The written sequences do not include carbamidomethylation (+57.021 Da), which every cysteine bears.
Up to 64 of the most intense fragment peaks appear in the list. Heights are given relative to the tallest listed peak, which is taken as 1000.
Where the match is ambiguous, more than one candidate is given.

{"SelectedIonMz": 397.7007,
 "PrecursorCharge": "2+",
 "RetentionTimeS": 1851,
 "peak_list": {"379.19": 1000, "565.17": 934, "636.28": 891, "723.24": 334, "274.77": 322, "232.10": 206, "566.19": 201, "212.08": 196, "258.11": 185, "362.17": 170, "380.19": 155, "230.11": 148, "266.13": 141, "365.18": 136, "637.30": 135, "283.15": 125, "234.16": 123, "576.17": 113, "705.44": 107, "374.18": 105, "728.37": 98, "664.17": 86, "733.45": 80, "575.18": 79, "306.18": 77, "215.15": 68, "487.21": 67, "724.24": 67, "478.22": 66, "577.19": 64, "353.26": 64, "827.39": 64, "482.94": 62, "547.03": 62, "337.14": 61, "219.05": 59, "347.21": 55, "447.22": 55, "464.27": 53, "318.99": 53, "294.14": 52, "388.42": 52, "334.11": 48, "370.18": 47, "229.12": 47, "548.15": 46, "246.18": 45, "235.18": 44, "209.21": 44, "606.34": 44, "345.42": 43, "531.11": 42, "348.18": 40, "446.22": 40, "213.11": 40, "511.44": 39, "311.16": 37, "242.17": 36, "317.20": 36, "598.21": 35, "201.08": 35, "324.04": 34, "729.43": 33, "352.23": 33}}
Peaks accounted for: {"y2": 232.10, "y3": 379.19, "y4": 565.17, "y4^2": 283.15, "y5": 636.28, "y6": 723.24, "b3": 230.11, "y2-17": 215.15, "b3-18": 212.08, "y3-17 or y6^2": 362.17, "y3 iso1": 380.19, "y4 iso1": 566.19, "y5 iso1": 637.30, "y6 iso1": 724.24}
Candidates, best first: {"ASAWFGR": "very strong, 99%"}
Formula: C37H51N11O9; Calculated monoisotopic mass: 793.3871 Da; Error: -0.3 ppm; Matched intensity: 57%; Bond coverage: 5 of 6; Protein's organism: Bacillus subtilis

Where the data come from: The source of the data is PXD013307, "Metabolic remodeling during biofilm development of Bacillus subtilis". Sample: Bacillus subtilis subsp. subtilis NCIB 3610 = ATCC 6051 = DSM 10. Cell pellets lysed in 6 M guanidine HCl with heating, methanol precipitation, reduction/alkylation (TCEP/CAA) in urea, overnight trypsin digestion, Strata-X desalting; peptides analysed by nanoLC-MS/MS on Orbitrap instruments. Conditions of this sample: strain: NCIB 3610; material: pellicle biofilm cells; time: 28 h. Protein cleavage by trypsin. Fragmented by HCD. Fragment masses are of low resolution, good to about 0.5 m/z.